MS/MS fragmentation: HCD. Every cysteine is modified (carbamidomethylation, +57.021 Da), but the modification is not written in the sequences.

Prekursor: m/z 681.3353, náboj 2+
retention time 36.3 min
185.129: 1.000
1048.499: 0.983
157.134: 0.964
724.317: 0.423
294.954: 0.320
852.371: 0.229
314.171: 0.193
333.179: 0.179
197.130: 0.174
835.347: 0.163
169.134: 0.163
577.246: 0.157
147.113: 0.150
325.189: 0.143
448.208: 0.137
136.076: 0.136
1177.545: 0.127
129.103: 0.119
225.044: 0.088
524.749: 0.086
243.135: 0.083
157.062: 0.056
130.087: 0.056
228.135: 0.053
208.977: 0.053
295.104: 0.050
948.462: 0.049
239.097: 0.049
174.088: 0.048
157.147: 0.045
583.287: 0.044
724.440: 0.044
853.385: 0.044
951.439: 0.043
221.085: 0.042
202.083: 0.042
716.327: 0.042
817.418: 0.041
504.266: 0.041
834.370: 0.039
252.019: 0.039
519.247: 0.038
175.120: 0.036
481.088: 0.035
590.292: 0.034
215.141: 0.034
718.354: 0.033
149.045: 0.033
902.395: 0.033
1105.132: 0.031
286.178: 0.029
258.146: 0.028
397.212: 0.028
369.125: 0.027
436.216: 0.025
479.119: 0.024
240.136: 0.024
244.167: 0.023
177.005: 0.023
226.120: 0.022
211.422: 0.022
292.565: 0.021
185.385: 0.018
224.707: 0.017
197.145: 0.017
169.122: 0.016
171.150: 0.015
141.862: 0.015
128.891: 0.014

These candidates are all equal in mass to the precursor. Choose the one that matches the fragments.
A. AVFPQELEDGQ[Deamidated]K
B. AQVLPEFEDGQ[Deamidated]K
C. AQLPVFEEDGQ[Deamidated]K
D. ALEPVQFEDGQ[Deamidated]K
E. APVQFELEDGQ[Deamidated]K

D, sequence ALEPVQFEDGQ[Deamidated]K. In terms of matched b and y ions, the counts are 4 for A, 5 for B, 4 for C, 12 for D and 4 for E.

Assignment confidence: 99%
Labelled peaks:
185.129  b2
1048.499  y9
157.134  a2
724.317  y6
852.371  y7
314.171  b3
333.179  y3
197.130  PV internal
835.347  y7-NH3
169.134  PV-CO internal
577.246  y5
147.113  y1
325.189  PVQ internal
448.208  y4
1177.545  y10
129.103  y1-H2O
524.749  y9++
243.135  LE internal
130.087  y1-NH3
228.135  VQ internal
951.439  y8
716.327  PVQFED internal
834.370  y7-H2O
215.141  LE-CO internal
286.178  a3
258.146  y2-H2O